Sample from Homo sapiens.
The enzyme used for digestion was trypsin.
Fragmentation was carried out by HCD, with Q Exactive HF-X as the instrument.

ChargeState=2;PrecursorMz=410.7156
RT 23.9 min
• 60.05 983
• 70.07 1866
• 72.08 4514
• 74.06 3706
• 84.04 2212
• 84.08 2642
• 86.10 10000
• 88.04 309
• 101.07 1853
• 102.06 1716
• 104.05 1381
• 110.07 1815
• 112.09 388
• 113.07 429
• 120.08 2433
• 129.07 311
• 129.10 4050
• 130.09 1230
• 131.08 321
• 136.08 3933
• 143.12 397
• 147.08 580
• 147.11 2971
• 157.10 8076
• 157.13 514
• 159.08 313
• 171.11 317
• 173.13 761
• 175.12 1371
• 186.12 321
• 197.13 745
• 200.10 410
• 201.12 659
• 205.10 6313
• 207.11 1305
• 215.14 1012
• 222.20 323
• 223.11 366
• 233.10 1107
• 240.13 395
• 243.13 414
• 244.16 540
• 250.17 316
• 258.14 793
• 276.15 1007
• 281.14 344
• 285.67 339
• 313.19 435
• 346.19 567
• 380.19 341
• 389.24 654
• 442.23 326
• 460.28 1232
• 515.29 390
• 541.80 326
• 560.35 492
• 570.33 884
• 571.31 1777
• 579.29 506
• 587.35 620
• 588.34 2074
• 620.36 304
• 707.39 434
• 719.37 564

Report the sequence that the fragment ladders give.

The precursor at m/z 410.7156, charge 2+, has a neutral mass of 819.417 Da.

Reading the y ions from the C-terminus, with water plus a proton (19.018) as the start:
y1 147.11: +128.09 = K
y2 276.15: +129.04 = E
y3 389.24: +113.09 = L/I
y4 460.28: +71.04 = A
y5 588.34: +128.06 = Q
y6 719.37: +131.03 = M
From the final y ion to the whole peptide (MH+): 101.05 = T

It matches TMQALEK, which is 819.416 Da by calculation. These steps cannot tell L from I.

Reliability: secure
Annotated peaks:
- 74.06: a1
- 84.04: imm(E-H2O)
- 84.08: imm(K-NH3)
- 86.10: imm(L/I)
- 101.07: imm(Q)
- 102.06: imm(E)
- 104.05: imm(M)
- 129.10: y1-H2O
- 130.09: y1-NH3
- 147.11: y1
- 200.10: int. QA
- 205.10: a2
- 215.14: int. LE-CO
- 233.10: b2
- 243.13: int. LE
- 258.14: y2-H2O
- 276.15: y2
- 285.67: y5-H2O 2+
- 313.19: int. QAL
- 389.24: y3
- 442.23: int. QALE
- 460.28: y4
- 570.33: y5-H2O
- 571.31: y5-NH3
- 588.34: y5
- 719.37: y6